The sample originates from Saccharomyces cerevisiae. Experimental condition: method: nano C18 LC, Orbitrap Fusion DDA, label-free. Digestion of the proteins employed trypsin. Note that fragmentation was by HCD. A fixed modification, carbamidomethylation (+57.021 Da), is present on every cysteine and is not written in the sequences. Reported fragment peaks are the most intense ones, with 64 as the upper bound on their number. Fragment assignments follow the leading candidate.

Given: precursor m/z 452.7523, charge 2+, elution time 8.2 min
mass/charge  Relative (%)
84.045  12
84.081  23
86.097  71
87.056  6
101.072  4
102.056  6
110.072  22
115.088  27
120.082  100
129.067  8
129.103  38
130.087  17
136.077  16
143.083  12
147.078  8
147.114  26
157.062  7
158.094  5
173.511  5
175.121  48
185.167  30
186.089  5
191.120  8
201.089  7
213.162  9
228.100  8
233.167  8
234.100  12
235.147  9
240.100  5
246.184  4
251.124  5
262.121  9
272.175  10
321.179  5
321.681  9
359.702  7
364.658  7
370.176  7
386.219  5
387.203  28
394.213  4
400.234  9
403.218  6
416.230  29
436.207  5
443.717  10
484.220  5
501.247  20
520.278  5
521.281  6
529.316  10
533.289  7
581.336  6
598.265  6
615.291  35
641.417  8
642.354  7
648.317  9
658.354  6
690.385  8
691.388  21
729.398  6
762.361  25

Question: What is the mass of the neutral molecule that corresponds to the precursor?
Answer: 903.490 Da, i.e. (m/z − 1.00728) × 2.

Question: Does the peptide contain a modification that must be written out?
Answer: No, none.

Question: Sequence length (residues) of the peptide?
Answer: 8 residues in total.

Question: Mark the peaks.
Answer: 84.081 [immonium K-NH3]; 110.072 [immonium H]; 120.082 [immonium F]; 129.103 [y1-H2O]; 130.087 [y1-NH3]; 147.114 [y1]; 359.702 [y6++]; 394.213 [y7-H2O++]; 403.218 [y7++]; 581.336 [y5]

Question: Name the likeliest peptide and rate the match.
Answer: VSHTVSFK 0.99

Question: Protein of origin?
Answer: Glutamine--tRNA ligase (GLN4, P13188), residues 644 to 651.

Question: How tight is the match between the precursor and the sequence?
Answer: Calc. m/z 452.7480, error +9.5 ppm.

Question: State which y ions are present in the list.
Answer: y1, y5, y6 and y7.